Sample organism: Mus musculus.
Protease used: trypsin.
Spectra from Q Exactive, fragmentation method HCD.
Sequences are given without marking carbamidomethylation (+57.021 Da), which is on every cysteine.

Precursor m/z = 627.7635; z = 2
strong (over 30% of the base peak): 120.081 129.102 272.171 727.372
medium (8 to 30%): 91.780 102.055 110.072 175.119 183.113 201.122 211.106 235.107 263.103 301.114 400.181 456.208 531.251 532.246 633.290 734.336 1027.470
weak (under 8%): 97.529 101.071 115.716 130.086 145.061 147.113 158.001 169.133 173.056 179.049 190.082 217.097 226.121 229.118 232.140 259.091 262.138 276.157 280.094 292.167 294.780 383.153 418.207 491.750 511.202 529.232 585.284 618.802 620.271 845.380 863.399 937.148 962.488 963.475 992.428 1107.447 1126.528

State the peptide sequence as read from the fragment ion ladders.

The 2+ precursor at m/z 627.7635 corresponds to a neutral mass of 1253.512 Da.

For the y series, read from the C-terminus and start from water plus a proton (19.018):
y1 175.119: +156.101 = R
y2 232.140: +57.021 = G
y? 418.207: +186.067 = a gap (could be W, or A + D, or E + G, in either order)
y? 532.246: +114.039 = N
y? 633.290: +101.044 = T
y? 734.336: +101.046 = T
y? 992.428: +258.092 = a mass that would fit E + E
y? 1107.447: +115.019 = D
How far from the last y ion to MH+? 147.07 = F

These steps get as far as FD<gap 258.092>TTN<gap 186.067>GR, leaving the gaps open.

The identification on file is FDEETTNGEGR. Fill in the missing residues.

The gap of 258.092 is EE, calculated 258.085.
The gap of 186.067 is GE, calculated 186.064.
Calculated mass 1253.516 Da; observed 1253.512 Da.

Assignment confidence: 99%
Matched peaks: 102.055 imm E, 120.081 imm F, 175.119 y1+, 232.140 y2+, 235.107 a2+, 263.103 b2+, 301.114 internal-NGE, 418.207 y4+, 532.246 y5+, 633.290 y6+, 734.336 y7+, 845.380 y8-H2O+, 863.399 y8+, 992.428 y9+, 1107.447 y10+